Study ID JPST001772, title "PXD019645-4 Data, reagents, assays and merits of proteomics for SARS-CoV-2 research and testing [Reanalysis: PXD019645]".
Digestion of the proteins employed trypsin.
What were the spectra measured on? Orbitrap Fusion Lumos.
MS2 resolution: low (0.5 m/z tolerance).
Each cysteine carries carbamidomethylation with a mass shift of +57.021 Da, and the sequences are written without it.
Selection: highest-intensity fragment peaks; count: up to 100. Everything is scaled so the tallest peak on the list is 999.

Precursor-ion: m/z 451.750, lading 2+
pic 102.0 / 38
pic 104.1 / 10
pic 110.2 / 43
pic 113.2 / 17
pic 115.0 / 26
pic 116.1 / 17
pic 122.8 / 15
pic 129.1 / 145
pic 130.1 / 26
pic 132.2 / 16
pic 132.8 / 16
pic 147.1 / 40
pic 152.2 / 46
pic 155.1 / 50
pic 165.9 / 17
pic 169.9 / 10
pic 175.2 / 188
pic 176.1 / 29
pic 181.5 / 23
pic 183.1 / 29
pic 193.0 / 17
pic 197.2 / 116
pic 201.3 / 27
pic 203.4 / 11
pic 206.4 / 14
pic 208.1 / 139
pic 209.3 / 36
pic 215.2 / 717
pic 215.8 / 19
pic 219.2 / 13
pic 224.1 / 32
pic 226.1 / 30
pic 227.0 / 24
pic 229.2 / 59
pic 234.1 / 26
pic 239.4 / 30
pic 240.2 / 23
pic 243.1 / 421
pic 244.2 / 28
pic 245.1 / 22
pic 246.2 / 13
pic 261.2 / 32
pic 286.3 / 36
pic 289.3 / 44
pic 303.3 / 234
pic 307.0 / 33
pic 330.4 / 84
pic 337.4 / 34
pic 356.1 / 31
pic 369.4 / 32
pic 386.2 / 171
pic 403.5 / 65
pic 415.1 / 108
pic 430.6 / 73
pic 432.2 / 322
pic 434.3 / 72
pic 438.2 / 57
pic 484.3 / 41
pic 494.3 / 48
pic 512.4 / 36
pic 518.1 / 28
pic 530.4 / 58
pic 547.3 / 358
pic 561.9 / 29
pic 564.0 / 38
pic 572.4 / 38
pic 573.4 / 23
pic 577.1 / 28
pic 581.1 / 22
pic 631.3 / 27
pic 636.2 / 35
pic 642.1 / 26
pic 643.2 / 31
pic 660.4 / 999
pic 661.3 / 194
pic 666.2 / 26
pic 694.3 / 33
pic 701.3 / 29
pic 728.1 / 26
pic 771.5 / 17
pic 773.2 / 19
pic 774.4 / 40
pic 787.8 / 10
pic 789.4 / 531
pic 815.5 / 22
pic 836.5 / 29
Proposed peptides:
1. LELDEKR (0.99)
Modified residues: none
Molecular formula: C38H67N11O14
Bonds covered: 6 of 6
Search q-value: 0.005
Observed mass: 901.485 Da
Order not shown by the fragments: none
Assignments: y(1)+ = 175.2, a(2)+ = 215.2, b(2)+ = 243.1, y(2)+ = 303.3, y(6)-H2O++ = 386.2, y(3)+ = 432.2, y(4)+ = 547.3, y(5)+ = 660.4, y(5)+ 13C = 661.3, y(6)+ = 789.4